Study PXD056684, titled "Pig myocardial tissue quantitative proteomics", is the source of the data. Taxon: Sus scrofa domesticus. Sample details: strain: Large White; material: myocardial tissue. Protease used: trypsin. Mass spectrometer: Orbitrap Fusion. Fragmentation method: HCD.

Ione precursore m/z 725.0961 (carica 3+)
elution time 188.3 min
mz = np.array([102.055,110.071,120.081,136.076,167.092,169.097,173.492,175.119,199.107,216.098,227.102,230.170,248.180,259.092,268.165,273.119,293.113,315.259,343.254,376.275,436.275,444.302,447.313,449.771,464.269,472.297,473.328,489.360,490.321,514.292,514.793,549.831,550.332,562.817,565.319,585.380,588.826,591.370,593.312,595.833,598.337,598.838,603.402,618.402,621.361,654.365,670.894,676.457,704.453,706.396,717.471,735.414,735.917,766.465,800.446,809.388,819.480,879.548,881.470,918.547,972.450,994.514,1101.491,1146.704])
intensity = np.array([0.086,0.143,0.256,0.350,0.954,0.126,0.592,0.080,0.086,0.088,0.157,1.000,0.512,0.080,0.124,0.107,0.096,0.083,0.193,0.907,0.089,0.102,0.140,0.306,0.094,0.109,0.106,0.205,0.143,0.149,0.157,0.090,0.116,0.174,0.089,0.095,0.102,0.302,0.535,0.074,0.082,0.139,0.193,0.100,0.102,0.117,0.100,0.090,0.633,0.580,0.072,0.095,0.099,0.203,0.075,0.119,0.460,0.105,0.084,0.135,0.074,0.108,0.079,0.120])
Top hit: [TMT6plex]-LTFLH[Carbamidomethyl]EPAVLYNLK[TMT6plex]
Conf.: 90%
Mods: a TMT 6/10/11-plex tag on the N-terminus, carbamidomethylation on H5 and a TMT 6/10/11-plex tag on K14
Molecular formula: C98[13C]8H167N21[15N]2O25
Calculated mass: 2172.2713 Da
Precursor mass error: -2.2 ppm
Intensity explained: 47%
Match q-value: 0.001
Order not shown by the fragments: none
Assigned peaks: [(376.275, "y1"), (489.360, "y2"), (603.402, "y3"), (766.465, "y4"), (879.548, "y5"), (1146.704, "y8"), (735.414, "y10++"), (343.254, "b1"), (444.302, "b2"), (591.370, "b3"), (704.453, "b4"), (449.771, "b5++"), (514.292, "b6++"), (562.817, "b7++"), (598.337, "b8++"), (315.259, "a1"), (676.457, "a4"), (268.165, "internal-PAV"), (102.055, "immonium E"), (110.071, "immonium H"), (120.081, "immonium F"), (136.076, "immonium Y"), (230.170, "whole tag"), (514.793, "b6++ M+1"), (735.917, "y10++ M+1")]